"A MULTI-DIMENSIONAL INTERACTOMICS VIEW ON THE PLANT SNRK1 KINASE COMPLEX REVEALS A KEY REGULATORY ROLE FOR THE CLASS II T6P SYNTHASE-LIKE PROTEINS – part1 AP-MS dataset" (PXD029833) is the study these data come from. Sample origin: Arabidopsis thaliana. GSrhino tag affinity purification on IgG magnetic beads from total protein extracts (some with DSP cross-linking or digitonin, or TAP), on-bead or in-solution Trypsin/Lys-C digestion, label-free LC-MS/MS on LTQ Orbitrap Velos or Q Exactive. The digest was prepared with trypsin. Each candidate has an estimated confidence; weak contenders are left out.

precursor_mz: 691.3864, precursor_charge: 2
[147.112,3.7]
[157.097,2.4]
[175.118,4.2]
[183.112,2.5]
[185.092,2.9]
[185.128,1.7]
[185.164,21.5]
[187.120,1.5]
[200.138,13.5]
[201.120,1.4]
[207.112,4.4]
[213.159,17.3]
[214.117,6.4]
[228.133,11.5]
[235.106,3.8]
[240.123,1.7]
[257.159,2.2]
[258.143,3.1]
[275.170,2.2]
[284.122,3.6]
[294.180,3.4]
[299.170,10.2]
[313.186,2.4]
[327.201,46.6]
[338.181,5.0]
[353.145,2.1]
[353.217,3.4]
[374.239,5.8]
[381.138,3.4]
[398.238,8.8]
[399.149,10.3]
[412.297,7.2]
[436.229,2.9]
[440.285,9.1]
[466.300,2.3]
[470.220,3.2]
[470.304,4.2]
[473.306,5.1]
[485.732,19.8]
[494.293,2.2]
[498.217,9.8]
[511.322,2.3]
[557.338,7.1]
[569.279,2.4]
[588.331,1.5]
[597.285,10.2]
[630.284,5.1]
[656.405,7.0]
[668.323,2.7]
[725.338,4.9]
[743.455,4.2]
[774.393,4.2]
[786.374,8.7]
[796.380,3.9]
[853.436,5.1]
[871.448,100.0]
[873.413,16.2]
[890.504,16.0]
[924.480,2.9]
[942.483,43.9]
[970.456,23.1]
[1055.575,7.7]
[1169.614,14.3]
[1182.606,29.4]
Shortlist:
1. IVNIAPGEDVVQK - high
PTMs: none | Chemical formula: C61H104N16O20 | Backbone bonds with an ion: 10 of 12 | Neutral mass: 1380.758 Da | Peptide ends: one end was not made by the enzyme | Order taken from the database: I1-V2, G7-E8
Interpreted peaks: 147.112 (y1); 185.128 (internal-IA); 185.164 (a2); 200.138 (internal-NI-CO); 213.159 (b2); 214.117 (internal-VN); 228.133 (internal-NI); 257.159 (y2-H2O); 258.143 (y2-NH3); 275.170 (y2); 284.122 (internal-PGE); 299.170 (internal-NIA); 327.201 (b3); 374.239 (y3); 398.238 (internal-VNIA); 399.149 (internal-PGED); 436.229 (y8++); 440.285 (b4); 473.306 (y4); 494.293 (b5-NH3); 498.217 (internal-PGEDV); 511.322 (b5); 588.331 (y5); 597.285 (internal-PGEDVV); 774.393 (y7); 853.436 (y8-H2O); 871.448 (y8); 924.480 (y9-H2O); 942.483 (y9); 1055.575 (y10); 1169.614 (y11)